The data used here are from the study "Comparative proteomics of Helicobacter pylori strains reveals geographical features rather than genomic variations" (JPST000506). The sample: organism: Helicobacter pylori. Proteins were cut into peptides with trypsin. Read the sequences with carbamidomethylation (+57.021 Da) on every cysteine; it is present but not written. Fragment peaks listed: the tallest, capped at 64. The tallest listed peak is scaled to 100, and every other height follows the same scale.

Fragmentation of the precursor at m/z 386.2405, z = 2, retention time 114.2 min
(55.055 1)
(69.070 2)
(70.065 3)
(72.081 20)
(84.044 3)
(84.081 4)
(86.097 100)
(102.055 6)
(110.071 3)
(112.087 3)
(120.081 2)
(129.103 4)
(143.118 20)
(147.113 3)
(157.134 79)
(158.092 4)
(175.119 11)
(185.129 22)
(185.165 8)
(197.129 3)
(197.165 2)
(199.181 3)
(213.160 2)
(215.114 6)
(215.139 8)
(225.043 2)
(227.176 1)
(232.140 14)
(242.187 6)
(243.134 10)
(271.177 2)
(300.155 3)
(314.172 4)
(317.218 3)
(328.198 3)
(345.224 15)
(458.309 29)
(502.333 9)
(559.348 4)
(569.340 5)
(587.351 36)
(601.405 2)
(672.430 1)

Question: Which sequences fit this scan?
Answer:
* ALELIGR | near certain

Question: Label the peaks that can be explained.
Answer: y1 = 175.119, y2 = 232.140, y3 = 345.224, y4 = 458.309, y5 = 587.351, b2 = 185.129, b3 = 314.172, y1-NH3 = 158.092, y2-NH3 = 215.114, y3-NH3 = 328.198, y5-H2O = 569.340, a2 = 157.134, internal LI-CO = 199.181, internal LE-CO = 215.139, internal LI = 227.176, internal LE = 243.134, immonium E-H2O = 84.044, immonium L/I = 86.097, immonium E = 102.055, immonium R-NH3 = 112.087

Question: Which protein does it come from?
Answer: Glycine--tRNA ligase beta subunit (glyS, A0AAX0RIK9, Helicobacter pylori), residues 399 to 405.

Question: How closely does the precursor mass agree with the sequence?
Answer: theoretical_mz=386.2398; error=+1.8 ppm.

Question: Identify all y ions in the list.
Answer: y1, y2, y3, y4 and y5.

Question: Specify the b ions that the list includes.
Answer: b2 and b3.